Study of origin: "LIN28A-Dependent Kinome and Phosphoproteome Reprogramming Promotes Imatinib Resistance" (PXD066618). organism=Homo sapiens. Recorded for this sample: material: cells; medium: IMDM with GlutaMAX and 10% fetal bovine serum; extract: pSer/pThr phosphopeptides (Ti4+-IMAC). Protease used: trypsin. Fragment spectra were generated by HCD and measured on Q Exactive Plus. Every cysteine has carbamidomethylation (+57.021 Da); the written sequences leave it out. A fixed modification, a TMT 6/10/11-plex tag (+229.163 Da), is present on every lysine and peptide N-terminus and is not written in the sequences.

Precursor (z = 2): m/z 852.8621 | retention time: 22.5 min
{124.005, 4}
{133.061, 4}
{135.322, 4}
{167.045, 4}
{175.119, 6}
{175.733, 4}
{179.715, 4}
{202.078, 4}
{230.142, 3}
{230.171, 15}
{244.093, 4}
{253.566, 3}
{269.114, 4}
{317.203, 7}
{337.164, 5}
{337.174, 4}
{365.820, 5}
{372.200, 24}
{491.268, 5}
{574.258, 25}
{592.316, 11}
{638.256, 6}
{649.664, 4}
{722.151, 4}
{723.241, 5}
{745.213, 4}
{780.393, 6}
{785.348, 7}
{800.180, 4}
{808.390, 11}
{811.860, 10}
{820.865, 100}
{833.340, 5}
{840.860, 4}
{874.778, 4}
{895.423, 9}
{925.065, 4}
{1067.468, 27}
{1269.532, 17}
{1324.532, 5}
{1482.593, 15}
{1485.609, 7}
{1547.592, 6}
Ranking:
* SSSTSESGDSDNM(+15.99)R: 99%
Elemental formula: C60[13C]4H106N19[15N]O32S | Calculated monoisotopic mass: 1703.7107 Da | Mass error: -0.6 ppm | Intensity explained: 68% | Bonds covered: 8 of 13 | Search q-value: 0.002 | Protein match: Ankyrin repeat domain-containing protein 17 (ANKRD17, O75179) | Protein positions: 1605-1618 | Taxon: Homo sapiens | Precursor neutral mass: 1703.710 Da | Residues the ladder does not order: S5-E6, G8-D9, S10-D11, N12-M13
Ions assigned: 820.865: parent-CH4SO++ | 1067.468: b9 | 574.258: y5-CH4SO | 372.200: y3-CH4SO | 1269.532: b11 | 230.171: cleaved tag | 592.316: b4 | 808.390: b6 | 895.423: b7 | 317.203: b1 | 175.119: y1 | 780.393: a6 | 638.256: y5 | 833.340: y8-CH4SO | 491.268: b3 | 1324.532: y13-CH4SO